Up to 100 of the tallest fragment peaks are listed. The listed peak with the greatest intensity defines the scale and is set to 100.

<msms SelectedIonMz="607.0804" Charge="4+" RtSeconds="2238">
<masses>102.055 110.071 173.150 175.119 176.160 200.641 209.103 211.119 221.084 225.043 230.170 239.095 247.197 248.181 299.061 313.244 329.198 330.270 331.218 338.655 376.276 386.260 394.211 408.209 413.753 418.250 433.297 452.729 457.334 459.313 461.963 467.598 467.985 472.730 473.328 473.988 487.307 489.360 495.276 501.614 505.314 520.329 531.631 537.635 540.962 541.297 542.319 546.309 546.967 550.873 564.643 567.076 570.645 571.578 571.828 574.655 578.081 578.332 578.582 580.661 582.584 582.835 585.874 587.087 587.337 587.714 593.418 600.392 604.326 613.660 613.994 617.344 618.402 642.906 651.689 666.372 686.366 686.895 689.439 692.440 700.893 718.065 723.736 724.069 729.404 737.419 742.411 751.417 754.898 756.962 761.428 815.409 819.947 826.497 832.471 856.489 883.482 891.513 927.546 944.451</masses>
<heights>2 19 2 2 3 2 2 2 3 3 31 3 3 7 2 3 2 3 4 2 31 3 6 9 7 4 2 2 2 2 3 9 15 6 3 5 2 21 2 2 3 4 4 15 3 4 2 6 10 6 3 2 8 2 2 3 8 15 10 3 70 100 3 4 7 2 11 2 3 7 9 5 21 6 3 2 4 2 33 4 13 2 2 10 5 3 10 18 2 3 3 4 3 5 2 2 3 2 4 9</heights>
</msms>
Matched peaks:
  582.835 precursor-98(4+) M+1
  582.584 precursor-98(4+)
  689.439 y4
  230.170 tag ion
  376.276 y1
  489.360 y2
  618.402 y3
  110.071 Imm-H
  751.417 b10-98(2+)
  700.893 b9-98(2+)
  944.451 b7-98
  413.753 y5(2+)
  642.906 y7(2+)
  546.309 b3
  617.344 b4
  826.497 y5
  815.409 b6-98
  418.250 b2
  686.366 b5-98
  692.440 y8(2+)
  331.218 b1
  927.546 y6
  461.963 y8(3+)
  819.947 b11-98(2+)
  756.962 y9(2+)
  102.055 Imm-E
  891.513 y12-98(2+)
  600.392 y3-18
Rank 1: (+229.16)-TSQAS(+79.97)EEVK(+229.16)THAEIK(+229.16) (almost certain, 99%)
Elemental formula: C93[13C]12H177N23[15N]3O36P; Monoisotopic mass: 2424.2870 Da; Precursor error: +2.3 ppm; Matched intensity: 58%; Bond coverage: 13 of 14; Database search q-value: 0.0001; From protein: Titin (Ttn, A2ASS6); Location: 34817-34831; Organism: Mus musculus

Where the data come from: Sampled organism(s): Mus musculus. Recorded for this sample: strain: C57BL/6J; material: quadriceps muscle; extract: TiO2 phosphopeptide enrichment (acetyl-lysine flow-through); sex: male; mixed groups: young, aged, aged + Corylin, pooled reference. The enzyme used for digestion was trypsin. The instrument used was Orbitrap Fusion Lumos.